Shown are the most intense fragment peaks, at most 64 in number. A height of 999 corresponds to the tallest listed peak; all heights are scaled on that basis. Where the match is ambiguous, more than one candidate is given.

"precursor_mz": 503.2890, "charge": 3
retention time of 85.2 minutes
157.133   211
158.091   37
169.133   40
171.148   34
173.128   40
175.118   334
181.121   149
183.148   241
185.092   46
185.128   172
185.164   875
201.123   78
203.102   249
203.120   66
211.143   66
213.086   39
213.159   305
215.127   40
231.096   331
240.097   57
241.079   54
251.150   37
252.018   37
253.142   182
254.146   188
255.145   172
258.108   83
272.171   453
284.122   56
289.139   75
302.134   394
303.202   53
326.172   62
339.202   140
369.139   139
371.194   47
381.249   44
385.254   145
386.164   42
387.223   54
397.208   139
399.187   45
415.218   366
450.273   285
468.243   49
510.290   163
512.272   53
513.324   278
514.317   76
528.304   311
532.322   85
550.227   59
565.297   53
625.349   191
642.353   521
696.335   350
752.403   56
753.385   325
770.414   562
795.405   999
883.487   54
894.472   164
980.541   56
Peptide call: TEAILPIQEQIPR, probability 99%
Chemical formula: C67H114N18O21
Monoisotopic mass: 1506.8406 Da
Intensity explained: 55%
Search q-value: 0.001
Precursor neutral mass: 1506.845 Da
Ion assignments:
* 175.118 = y1
* 272.171 = y2
* 385.254 = y3
* 642.353 = y5
* 770.414 = y6
* 883.487 = y7
* 980.541 = y8
* 231.096 = b2
* 302.134 = b3
* 415.218 = b4
* 528.304 = b5
* 625.349 = b6
* 158.091 = y1-NH3
* 255.145 = y2-NH3
* 752.403 = y6-H2O
* 753.385 = y6-NH3
* 213.086 = b2-H2O
* 284.122 = b3-H2O
* 397.208 = b4-H2O
* 510.290 = b5-H2O
* 203.102 = a2
* 387.223 = a4
* 157.133 = AI-CO internal
* 183.148 = LP-CO internal
* 185.128 = AI internal
* 211.143 = LP internal
* 240.097 = QE-H2O internal
* 258.108 = QE internal
* 339.202 = PIQ internal
* 371.194 = IQE internal
* 386.164 = QEQ internal
* 468.243 = PIQE internal

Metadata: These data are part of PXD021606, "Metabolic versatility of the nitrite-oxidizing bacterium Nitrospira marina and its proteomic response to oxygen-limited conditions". The sample analysed here came from Nitrospira marina Nb-295. The enzyme used for digestion was trypsin. Analysis was carried out on Q Exactive.